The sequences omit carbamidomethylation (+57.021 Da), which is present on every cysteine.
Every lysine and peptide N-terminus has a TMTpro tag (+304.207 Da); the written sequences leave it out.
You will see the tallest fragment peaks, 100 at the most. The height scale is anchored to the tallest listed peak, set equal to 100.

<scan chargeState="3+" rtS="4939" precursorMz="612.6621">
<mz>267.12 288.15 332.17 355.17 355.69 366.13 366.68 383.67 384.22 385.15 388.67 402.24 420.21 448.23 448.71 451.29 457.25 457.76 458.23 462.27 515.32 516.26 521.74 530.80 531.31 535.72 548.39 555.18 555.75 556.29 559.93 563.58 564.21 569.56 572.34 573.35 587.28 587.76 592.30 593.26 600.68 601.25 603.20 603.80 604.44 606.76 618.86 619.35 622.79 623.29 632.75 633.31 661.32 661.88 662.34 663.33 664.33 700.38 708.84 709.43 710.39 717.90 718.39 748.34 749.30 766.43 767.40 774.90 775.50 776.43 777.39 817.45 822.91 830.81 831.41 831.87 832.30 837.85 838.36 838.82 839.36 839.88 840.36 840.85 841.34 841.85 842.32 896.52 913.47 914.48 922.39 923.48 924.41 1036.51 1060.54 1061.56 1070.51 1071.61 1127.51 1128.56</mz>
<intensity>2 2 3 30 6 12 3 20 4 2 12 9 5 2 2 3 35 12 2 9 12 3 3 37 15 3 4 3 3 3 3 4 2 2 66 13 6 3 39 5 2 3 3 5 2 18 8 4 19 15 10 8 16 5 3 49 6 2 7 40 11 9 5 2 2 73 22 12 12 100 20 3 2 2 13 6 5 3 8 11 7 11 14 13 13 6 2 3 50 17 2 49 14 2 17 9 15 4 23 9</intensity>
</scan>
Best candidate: DGDALFFGHGLNIR
Conf.: confident, 99%
PTMs: only the fixed ones
Calculated monoisotopic mass: 1834.9651 Da
Intensity explained: 74%
Bond coverage: 12 of 13
Neutral mass: 1834.964 Da
Peak assignments:
| m/z | ion |
|---|---|
| 288.15 | y(2) |
| 355.17 | y(6)(2+) |
| 383.67 | y(7)(2+) |
| 402.24 | y(3) |
| 420.21 | b(1) |
| 457.25 | y(8)(2+) |
| 515.32 | y(4) |
| 516.26 | y(4) 13C |
| 530.80 | y(9)(2+) |
| 572.34 | y(5) |
| 573.35 | y(5) 13C |
| 587.28 | y(10)(2+) |
| 592.30 | b(3) |
| 593.26 | b(3) 13C |
| 606.76 | precursor-18(3+) |
| 622.79 | y(11)(2+) |
| 632.75 | b(9)(2+) |
| 661.32 | b(10)(2+) |
| 663.33 | b(4) |
| 664.33 | b(4) 13C |
| 709.43 | y(6) |
| 710.39 | y(6) 13C |
| 717.90 | b(11)(2+) |
| 766.43 | y(7) |
| 767.40 | y(7) 13C |
| 774.90 | b(12)(2+) |
| 776.43 | b(5) |
| 777.39 | b(5) 13C |
| 831.41 | b(13)(2+) |
| 896.52 | y(8)-17 |
| 913.47 | y(8) |
| 914.48 | y(8) 13C |
| 923.48 | b(6) |
| 924.41 | b(6) 13C |
| 1060.54 | y(9) |
| 1061.56 | y(9) 13C |
| 1070.51 | b(7) |
| 1071.61 | b(7) 13C |
| 1127.51 | b(8) |
| 1128.56 | b(8) 13C |

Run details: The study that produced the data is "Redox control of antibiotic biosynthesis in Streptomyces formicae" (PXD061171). The sample originates from Streptomyces formicae. The sample: material: whole-cell biomass; medium: SFM agar; time: 5 days growth. The digesting enzyme was trypsin. Instrument and fragmentation method: Orbitrap Eclipse, CID. The fragment scans are low resolution (about ±0.5 m/z).